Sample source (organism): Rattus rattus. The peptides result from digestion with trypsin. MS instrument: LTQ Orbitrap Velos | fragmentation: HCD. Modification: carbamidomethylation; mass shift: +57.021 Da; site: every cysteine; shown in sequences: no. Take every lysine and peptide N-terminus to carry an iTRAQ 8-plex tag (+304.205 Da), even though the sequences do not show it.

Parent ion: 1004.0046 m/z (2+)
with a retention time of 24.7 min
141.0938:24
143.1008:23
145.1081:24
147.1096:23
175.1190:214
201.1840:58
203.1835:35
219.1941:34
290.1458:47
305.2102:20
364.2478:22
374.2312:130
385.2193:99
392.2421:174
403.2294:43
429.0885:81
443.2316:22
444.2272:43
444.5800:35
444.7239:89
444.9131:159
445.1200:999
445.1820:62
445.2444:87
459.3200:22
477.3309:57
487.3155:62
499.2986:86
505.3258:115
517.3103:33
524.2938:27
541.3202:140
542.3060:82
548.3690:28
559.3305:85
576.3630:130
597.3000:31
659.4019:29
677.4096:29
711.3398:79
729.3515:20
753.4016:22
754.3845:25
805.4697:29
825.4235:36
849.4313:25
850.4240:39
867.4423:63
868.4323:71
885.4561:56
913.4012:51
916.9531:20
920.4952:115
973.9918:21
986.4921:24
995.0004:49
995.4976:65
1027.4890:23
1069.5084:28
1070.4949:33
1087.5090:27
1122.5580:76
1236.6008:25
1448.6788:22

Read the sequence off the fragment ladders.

The 2+ precursor at m/z 1004.0046 corresponds to a neutral mass of 2005.995 Da.

y fragments, read from the C-terminus, starting with one water and one proton (19.018):
y1 175.1190: +156.1012 = R
y2 290.1458: +115.0268 = D
y4 559.3305: +269.1847 = a mass that would fit L/I + R
y 885.4561: +326.1256 = perhaps Y + Y
y 1087.5090: +202.0529 = a mass that would fit D + S
Subtract the last y ion from the whole peptide (MH+): 919.49 = an unassigned stretch

b-ion ladder, read starting at the N-terminus, from a single proton (1.007):
b1 392.2421: +391.2348 = S with the terminal +304.21
b2 505.3258: +113.0837 = L/I
b3 576.3630: +71.0372 = A
b4 677.4096: +101.0466 = T
b5 805.4697: +128.0601 = Q
b6 920.4952: +115.0255 = D
b8 1122.5580: +202.0628 = a mass that would fit A + M, or D + S
b9 1236.6008: +114.0428 = N
b11 1448.6788: +212.0780 = a mass that would fit D + P

From these steps alone: SLATQD{202.0628}N{212.0780}{269.1847}DR. L is written for L/I.

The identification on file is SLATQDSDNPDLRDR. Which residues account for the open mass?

202.0628 Da is SD, whose residues add up to 202.059.
212.0780 Da is PD, whose residues add up to 212.080.
269.1847 Da is LR, whose residues add up to 269.185.
Peptide mass: 2005.997 Da (calculated).

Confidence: confident, 99%
Peak labels:
175.1190 → y1
290.1458 → y2
305.2102 → cleaved tag
364.2478 → a1
385.2193 → internal DLR
392.2421 → b1
443.2316 → y7++
477.3309 → a2
487.3155 → b2-H2O
505.3258 → b2
541.3202 → y4-H2O
542.3060 → y4-NH3
548.3690 → a3
559.3305 → y4
576.3630 → b3
597.3000 → internal PDLRD
659.4019 → b4-H2O
677.4096 → b4
753.4016 → y6-H2O
754.3845 → y6-NH3
805.4697 → b5
850.4240 → b13-H2O++
867.4423 → y7-H2O
868.4323 → y7-NH3
885.4561 → y7
916.9531 → b14++
920.4952 → b6
995.0004 → p-H2O++
995.4976 → p-NH3++
1069.5084 → y9-H2O
1070.4949 → y9-NH3
1087.5090 → y9
1122.5580 → b8
1236.6008 → b9
1448.6788 → b11